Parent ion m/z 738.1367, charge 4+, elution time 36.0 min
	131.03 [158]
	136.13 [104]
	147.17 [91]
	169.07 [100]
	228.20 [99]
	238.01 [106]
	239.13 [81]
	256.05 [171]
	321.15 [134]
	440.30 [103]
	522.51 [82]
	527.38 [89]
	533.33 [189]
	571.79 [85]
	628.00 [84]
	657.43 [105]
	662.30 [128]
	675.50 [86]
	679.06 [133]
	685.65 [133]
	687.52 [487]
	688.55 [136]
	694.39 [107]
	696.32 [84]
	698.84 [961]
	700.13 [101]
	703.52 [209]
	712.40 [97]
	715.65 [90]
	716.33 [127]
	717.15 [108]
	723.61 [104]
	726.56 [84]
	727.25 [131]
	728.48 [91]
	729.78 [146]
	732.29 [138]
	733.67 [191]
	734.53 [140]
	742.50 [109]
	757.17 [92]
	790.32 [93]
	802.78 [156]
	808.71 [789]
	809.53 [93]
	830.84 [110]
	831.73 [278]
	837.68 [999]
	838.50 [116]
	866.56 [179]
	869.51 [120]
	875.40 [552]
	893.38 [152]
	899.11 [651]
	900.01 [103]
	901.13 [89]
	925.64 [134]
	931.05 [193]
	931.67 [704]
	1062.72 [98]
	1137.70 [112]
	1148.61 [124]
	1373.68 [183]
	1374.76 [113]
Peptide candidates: {"[Carbamidomethyl]-TPALSPQRPLTTQQPQSGTLKEPDSSK": 0.75}
Fragment annotation: b15^2+ or y23^3+ = 837.68, y22^3+ = 808.71, y25^3+ = 899.11, y24^3+ = 875.40, y13^2+ = 687.52, y5 = 533.33, y13 = 1373.68, b2 = 256.05, a1 = 131.03, y3 = 321.15, y6 = 662.30, y11 = 1148.61, y13 isotope = 1374.76, b2-18 = 238.01, b4 = 440.30, a2 = 228.20, y7 = 790.32, y1 = 147.17, b5 = 527.38

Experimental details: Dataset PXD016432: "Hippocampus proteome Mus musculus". Sampled organism(s): Mus musculus. Proteins were proteolysed with trypsin. Mass spectrometer: Orbitrap Fusion ETD. Fragmentation method: HCD. Fragment masses are of low resolution, good to about 0.5 m/z.